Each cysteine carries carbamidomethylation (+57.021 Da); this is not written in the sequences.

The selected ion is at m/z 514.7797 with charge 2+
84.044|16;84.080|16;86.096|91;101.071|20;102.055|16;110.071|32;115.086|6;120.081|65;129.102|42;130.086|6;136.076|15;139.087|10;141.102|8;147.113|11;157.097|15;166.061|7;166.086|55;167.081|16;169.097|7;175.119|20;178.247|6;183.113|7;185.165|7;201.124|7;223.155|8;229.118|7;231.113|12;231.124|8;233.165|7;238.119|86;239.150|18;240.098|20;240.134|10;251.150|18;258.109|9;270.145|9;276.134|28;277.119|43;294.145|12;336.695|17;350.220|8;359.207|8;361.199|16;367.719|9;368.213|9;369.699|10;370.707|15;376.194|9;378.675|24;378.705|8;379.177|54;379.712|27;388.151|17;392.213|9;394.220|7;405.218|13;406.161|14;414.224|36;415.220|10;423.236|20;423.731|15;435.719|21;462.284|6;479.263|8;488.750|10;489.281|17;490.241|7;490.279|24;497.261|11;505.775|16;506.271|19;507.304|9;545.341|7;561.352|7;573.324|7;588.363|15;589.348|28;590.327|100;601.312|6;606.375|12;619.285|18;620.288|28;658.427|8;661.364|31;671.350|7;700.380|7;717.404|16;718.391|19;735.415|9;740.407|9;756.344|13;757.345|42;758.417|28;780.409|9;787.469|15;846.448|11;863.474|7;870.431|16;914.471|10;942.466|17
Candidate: QKHLVEQF - 0.98
PTMs: none
Molecular formula: C47H73N13O13
Theoretical neutral mass: 1027.5451 Da
Error: -0.2 ppm
Explained intensity: 39%
Backbone bonds with an ion: 5 of 7
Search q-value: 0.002
Neutral mass: 1027.545 Da
Cleavage: one end was not made by the enzyme
Order taken from the database: Q1-H3
Identified fragments: 86.096 (imm(L/I)); 120.081 (imm(F)); 166.086 (y1); 277.119 (y2-17); 110.071 (imm(H)); 589.348 (b5-17); 276.134 (y2-18); 490.279 (b4-17); 423.236 (b7-18^2); 101.071 (a1); 506.271 (prec-17^2); 718.391 (b6-17); 239.150 (b2-18); 84.080 (imm(K-17)); 102.055 (imm(E)); 84.044 (imm(E-18)); 505.775 (prec-18^2); 717.404 (b6-18); 588.363 (b5-18); 423.731 (b7-17^2); 406.161 (y3-17); 294.145 (y2); 606.375 (b5); 846.448 (b7-17); 240.134 (b2-17); 368.213 (b6^2); 507.304 (b4); 735.415 (b6); 479.263 (internal HLVE); 359.207 (b6-18^2); 350.220 (internal HLV); 863.474 (b7); 394.220 (b3)

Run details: Origin (species): Prevotella intermedia ATCC 25611 = DSM 20706. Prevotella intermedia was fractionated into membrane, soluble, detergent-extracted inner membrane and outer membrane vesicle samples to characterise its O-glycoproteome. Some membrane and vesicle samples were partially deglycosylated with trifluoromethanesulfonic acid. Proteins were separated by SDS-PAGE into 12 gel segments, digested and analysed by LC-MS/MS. Cleaved with trypsin. Data were collected on Orbitrap Fusion Lumos.